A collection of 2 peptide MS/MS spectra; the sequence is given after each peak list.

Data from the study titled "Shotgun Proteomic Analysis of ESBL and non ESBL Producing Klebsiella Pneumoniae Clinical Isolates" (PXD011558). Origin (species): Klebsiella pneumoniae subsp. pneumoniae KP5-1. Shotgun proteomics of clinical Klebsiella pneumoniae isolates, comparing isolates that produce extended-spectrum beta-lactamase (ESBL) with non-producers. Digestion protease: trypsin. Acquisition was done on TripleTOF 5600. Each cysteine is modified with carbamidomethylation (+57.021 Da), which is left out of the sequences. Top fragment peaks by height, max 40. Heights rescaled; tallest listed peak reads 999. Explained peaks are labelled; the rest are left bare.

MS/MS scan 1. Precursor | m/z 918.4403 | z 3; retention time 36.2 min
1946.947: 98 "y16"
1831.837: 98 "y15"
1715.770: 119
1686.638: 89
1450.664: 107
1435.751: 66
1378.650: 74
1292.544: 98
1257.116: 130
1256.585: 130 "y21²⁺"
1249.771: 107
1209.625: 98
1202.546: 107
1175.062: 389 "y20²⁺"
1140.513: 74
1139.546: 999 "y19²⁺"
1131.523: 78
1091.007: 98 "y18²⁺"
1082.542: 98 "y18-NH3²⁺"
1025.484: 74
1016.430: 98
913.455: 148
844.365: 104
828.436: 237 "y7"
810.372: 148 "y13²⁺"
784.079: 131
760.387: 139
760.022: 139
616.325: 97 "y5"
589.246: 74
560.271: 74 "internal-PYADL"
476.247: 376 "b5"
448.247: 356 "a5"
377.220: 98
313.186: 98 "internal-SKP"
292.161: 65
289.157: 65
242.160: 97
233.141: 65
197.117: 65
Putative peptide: GLAYAPYADLVWCETSKPDLEQAR 0.90
Calculated mass: 2752.3167 Da
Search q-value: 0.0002
Stretches of unproven order: G1-A3, Y7-A8, L10-V11, W12-K17, P18-D19, L20-R24

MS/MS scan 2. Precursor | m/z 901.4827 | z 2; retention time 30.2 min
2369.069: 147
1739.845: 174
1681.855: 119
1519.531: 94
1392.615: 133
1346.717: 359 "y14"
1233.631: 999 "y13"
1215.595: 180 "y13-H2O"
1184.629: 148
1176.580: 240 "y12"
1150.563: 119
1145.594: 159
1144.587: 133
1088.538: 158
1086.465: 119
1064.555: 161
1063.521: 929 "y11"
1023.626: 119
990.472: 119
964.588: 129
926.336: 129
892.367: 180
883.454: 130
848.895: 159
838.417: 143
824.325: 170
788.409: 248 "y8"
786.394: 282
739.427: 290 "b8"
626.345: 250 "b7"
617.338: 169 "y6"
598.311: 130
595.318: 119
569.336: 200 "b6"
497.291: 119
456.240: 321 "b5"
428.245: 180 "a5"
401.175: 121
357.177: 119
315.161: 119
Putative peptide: AGDVLLGISTSGNSGNVIK 0.90
Calculated mass: 1800.9581 Da
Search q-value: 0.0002
From protein: Phosphoheptose isomerase (gmhA, A6T518)
Stretches of unproven order: A1-L5, S9-S11, G12-N13, S14-K19